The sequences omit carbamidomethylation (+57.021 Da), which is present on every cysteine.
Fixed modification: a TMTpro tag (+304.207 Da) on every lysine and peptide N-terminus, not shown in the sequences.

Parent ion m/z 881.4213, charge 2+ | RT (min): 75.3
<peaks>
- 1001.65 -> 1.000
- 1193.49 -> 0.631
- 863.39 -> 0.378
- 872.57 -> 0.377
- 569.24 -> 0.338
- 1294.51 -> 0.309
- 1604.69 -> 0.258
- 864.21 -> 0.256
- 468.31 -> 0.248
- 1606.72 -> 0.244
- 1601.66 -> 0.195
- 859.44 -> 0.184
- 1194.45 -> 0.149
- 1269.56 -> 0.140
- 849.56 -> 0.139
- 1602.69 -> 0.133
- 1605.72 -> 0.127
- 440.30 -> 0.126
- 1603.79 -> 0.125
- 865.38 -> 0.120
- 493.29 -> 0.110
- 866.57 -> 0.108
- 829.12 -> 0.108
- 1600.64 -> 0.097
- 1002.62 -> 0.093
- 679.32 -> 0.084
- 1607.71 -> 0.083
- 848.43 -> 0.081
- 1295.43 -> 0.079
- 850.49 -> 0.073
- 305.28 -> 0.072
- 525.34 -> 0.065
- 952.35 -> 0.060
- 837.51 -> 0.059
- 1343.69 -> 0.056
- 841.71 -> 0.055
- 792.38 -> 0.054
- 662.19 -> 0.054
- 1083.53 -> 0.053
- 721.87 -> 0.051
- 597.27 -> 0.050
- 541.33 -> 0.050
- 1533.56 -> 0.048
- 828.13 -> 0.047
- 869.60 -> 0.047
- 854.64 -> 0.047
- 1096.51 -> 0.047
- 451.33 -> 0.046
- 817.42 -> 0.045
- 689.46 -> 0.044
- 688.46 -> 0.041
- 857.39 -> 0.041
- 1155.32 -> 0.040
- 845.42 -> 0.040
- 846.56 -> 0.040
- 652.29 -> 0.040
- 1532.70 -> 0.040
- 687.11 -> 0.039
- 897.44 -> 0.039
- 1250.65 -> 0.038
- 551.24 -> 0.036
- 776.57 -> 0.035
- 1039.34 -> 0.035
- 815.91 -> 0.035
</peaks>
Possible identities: {"YTPGSSWGESSSGR": "99%"}
Modified residues: only the fixed ones | Share of listed intensity explained: 41% | From protein: Trinucleotide repeat-containing gene 6A protein (TNRC6A, Q8NDV7) | Taxon: Homo sapiens
Fragment annotation:
493.29 → y5
679.32 → y7
865.38 → y8
952.35 → y9
1039.34 → y10
1096.51 → y11
1193.49 → y12
597.27 → y12^2
1294.51 → y13
468.31 → b1
569.24 → b2
897.44 → b6
1083.53 → b7
1269.56 → b9
662.19 → y7-NH3
551.24 → b2-H2O
792.38 → b5-H2O
440.30 → a1
541.33 → a2
869.60 → a6
872.57 → precursor-H2O^2
1194.45 → y12+i
1295.43 → y13+i

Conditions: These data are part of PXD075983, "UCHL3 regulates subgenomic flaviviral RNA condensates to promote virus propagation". Source species: Homo sapiens. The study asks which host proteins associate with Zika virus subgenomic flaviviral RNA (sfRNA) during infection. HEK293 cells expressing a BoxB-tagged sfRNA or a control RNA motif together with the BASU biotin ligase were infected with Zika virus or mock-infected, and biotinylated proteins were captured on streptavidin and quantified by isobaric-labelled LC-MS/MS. The sample: strain: HEK293; material: streptavidin pulldown of cell lysate; extract: biotinylated proteins (BASU proximity labelling, streptavidin enrichment); mixed conditions: ZIKV sfRNA-BoxB or control RNA motif, Zika virus or mock infection. The peptides result from digestion with trypsin. Setup: Q Exactive HF, CID. Fragments were measured at unit resolution, so match them within 0.5 m/z.